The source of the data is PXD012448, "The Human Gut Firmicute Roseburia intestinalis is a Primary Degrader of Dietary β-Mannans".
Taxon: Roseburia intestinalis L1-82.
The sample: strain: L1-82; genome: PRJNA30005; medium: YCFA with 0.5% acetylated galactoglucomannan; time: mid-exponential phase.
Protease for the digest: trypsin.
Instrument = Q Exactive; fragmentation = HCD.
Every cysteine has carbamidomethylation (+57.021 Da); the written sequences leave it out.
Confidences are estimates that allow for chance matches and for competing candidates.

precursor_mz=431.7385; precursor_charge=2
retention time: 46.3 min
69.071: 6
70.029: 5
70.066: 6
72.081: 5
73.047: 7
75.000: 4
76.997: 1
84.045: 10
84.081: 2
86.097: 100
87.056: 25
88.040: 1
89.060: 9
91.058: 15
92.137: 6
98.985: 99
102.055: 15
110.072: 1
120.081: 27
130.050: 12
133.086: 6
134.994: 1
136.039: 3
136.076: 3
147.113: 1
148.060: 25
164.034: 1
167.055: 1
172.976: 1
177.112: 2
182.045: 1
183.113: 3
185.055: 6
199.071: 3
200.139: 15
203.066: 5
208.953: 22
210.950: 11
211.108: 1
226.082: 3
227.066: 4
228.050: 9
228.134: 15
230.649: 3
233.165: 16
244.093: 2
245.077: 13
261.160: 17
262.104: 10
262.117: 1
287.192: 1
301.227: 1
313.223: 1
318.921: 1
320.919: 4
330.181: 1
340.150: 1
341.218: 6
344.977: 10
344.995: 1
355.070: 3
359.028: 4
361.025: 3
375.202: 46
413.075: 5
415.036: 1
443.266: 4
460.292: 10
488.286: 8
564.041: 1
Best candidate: FLNIINE
Assignment confidence: low
Other candidates: FLNILNE - low
These differ only by I and L, which have the same mass.
Measured neutral mass: 861.462 Da
Interpreted peaks under the best match:
- immonium E-H2O, 84.045
- immonium L/I, 86.097
- immonium N, 87.056
- immonium E, 102.055
- immonium F, 120.081
- y(1)-H2O, 130.050
- y(1), 148.060
- int LN-CO, 200.139
- int LN, 228.134
- a(2), 233.165
- y(2)-H2O, 244.093
- y(2)-NH3, 245.077
- b(2), 261.160
- y(2), 262.104
- int LNI, 341.218
- b(3), 375.202
- a(4), 460.292
- b(4), 488.286